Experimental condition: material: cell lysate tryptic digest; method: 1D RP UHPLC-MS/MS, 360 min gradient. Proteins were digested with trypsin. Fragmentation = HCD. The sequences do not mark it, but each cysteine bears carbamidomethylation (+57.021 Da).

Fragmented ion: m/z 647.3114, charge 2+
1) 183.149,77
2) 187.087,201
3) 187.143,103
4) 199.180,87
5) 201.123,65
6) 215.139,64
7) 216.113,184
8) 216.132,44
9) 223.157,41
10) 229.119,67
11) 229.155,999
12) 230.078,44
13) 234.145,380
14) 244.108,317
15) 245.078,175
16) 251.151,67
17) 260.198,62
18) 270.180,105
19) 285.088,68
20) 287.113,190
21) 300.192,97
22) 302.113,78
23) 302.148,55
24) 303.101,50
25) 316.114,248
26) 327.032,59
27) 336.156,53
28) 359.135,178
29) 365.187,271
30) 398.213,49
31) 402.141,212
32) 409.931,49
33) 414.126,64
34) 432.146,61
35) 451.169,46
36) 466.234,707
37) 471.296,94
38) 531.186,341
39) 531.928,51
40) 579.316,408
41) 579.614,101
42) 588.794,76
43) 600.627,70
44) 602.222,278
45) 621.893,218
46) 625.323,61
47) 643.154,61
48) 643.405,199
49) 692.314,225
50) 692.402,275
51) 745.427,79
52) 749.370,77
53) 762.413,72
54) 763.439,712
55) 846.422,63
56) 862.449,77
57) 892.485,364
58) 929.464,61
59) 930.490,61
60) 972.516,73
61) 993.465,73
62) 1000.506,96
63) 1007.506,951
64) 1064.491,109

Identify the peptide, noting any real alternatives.
[Carbamyl]-GWDEALLTMSK - secure, 99%

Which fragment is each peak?
187.143  int. LT-CO
215.139  int. LT
216.132  y2-H2O+
234.145  y2+
245.078  int. DE
287.113  b2+
302.113  int. WD
316.114  int. DEA
365.187  y3+
402.141  b3+
466.234  y4+
531.186  b4+
579.316  y5+
602.222  b5+
692.402  y6+
745.427  y7-H2O+
763.439  y7+
892.485  y8+
1007.506  y9+